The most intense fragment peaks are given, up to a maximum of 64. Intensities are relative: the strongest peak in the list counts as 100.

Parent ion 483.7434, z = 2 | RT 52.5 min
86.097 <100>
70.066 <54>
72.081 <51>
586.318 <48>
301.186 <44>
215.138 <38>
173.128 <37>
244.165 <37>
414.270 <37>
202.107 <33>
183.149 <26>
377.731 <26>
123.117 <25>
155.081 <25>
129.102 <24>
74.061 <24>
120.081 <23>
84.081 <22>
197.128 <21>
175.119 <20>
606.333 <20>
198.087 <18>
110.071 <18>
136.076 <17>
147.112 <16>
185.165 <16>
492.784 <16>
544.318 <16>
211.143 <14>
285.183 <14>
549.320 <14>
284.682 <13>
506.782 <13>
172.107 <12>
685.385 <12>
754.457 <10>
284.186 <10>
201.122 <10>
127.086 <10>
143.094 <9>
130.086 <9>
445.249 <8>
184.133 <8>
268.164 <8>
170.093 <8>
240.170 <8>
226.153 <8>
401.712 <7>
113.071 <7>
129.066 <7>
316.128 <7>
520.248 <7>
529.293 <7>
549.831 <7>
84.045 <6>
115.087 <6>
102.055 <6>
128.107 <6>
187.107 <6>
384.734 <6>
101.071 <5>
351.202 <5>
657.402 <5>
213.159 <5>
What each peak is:
mz,ion
175.119,y1
549.320,y4
606.333,y5
198.087,b2
113.071,a1
170.093,a2
86.097,imm(L/I)
120.081,imm(F)
136.076,imm(Y)
Best candidate: (+26)-NGYGFINR
Match confidence: tentative, 50%

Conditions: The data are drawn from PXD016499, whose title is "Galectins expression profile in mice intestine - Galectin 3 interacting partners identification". The sample was taken from Mus musculus. Sample details: strain: C57BL/6; material: jejunum enterocytes. Peptides were produced with trypsin as the protease. The experiment used HCD for fragmentation.